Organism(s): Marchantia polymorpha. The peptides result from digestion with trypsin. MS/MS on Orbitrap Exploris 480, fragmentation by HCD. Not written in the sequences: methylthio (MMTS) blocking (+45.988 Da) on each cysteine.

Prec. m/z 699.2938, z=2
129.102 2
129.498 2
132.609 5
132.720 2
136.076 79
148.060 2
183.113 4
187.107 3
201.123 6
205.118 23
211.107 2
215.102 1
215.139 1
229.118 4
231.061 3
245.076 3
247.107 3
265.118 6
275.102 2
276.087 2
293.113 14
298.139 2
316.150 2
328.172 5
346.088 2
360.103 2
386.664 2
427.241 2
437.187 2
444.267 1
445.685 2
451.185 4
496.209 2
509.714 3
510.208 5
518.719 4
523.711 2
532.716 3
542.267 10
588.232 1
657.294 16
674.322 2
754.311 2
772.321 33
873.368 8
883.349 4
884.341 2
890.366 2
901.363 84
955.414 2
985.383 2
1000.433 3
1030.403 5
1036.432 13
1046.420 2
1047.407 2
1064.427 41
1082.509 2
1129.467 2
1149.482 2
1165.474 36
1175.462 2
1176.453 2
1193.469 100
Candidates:
#1 GNRVDDDEYEVS (99%)
PTMs: none
Chemical formula: C56H84N16O26
Theoretical neutral mass: 1396.5743 Da
Share of listed intensity explained: 89%
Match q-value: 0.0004
Neutral mass: 1396.573 Da
Peak annotations:
- y(2), 205.118
- b(3), 328.172
- b(4), 427.241
- b(5), 542.267
- b(6), 657.294
- b(7), 772.321
- b(7)++, 386.664
- b(8), 901.363
- b(8)++, 451.185
- b(9), 1064.427
- b(9)++, 532.716
- b(10), 1193.469
- y(2)-H2O, 187.107
- y(3)-H2O, 316.150
- b(7)-H2O, 754.311
- b(8)-H2O, 883.349
- b(8)-NH3, 884.341
- b(9)-H2O, 1046.420
- b(9)-NH3, 1047.407
- b(9)-H2O++, 523.711
- b(10)-H2O, 1175.462
- b(10)-H2O++, 588.232
- a(8), 873.368
- a(9), 1036.432
- a(10), 1165.474
- internal EV-CO, 201.123
- internal EV-H2O, 211.107
- internal VD, 215.102
- internal EV, 229.118
- internal DD, 231.061
- internal DE, 245.076
- internal EY-CO, 265.118
- internal EY-H2O, 275.102
- internal EY, 293.113
- internal DDD, 346.088
- internal DDE, 360.103
- imm(Y), 136.076